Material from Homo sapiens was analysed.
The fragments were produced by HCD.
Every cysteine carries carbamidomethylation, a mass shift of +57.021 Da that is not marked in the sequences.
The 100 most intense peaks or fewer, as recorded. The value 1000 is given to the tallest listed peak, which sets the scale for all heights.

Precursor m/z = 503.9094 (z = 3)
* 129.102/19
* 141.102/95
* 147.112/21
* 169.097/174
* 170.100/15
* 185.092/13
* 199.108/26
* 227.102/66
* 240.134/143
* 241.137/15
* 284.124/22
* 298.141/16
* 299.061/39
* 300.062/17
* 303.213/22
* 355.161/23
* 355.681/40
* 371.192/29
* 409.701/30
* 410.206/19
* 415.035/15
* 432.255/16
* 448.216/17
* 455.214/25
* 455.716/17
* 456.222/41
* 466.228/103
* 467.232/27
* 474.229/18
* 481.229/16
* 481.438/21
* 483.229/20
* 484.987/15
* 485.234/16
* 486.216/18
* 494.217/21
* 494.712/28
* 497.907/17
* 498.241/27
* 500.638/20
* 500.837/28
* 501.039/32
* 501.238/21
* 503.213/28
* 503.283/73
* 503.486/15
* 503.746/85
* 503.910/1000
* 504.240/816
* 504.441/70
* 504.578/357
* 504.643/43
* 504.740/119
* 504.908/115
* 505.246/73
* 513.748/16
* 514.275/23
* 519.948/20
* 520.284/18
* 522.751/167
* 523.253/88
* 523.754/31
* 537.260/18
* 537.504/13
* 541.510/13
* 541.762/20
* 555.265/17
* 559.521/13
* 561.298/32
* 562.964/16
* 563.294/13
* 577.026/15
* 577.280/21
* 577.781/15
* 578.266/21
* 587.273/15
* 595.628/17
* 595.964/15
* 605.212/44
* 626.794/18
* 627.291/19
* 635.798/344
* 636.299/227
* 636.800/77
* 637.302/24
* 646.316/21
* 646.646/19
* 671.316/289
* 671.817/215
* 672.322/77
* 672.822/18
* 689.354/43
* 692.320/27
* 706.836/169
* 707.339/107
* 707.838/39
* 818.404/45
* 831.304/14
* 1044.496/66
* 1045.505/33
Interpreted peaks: y1 +K (147.112); y2 +R (303.213); y3 +E (432.255); y4 +E (561.298); y5 +Q (689.354); y6 +E (818.404); y6++ (409.701); y7++ +E (474.229); y8 +P (1044.496); y8++ (522.751); y9++ +E (587.273); y10++ +P (635.798); y11++ +A (671.316); y12++ +A (706.836); b2 +PA (169.097); b3 +A (240.134); b5 +PE (466.228); b7 +PE (692.320); y1-H2O (129.102); y8-H2O++ (513.748); y9-H2O++ (578.266); y10-H2O++ (626.794); y10-NH3++ (627.291); b5-H2O (448.216); a2 (141.102); parent-H2O+++ (497.907); parent+++ (503.910); int. PE-CO (199.108); int. PE (227.102); int. APE (298.141); b2 iso1 (170.100); b3 iso1 (241.137); y6++ iso1 (410.206); b5 iso1 (467.232); parent-H2O+++ iso1 (498.241); parent+++ iso1 (504.240); parent+++ iso2 (504.578); parent+++ iso3 (504.908); y8++ iso1 (523.253); y8++ iso2 (523.754); y10++ iso1 (636.299); y10++ iso2 (636.800); y10++ iso3 (637.302); y11++ iso1 (671.817); y11++ iso2 (672.322); y11++ iso3 (672.822); y12++ iso1 (707.339); y12++ iso2 (707.838); y8 iso1 (1045.505)
Peptide candidates: {"PAAPEPEEQEERK": "99%"}
Mods: none | Formula: C63H100N18O25 | Precursor mass error: -2.9 ppm | Explained intensity: 79% | Bond coverage: 12 of 12 | Protein: Ubiquitin-conjugating enzyme E2 E3 (UBE2E3, Q969T4) | Location: 27-39 | Neutral mass: 1508.706 Da | Order not fixed by the main ion series: none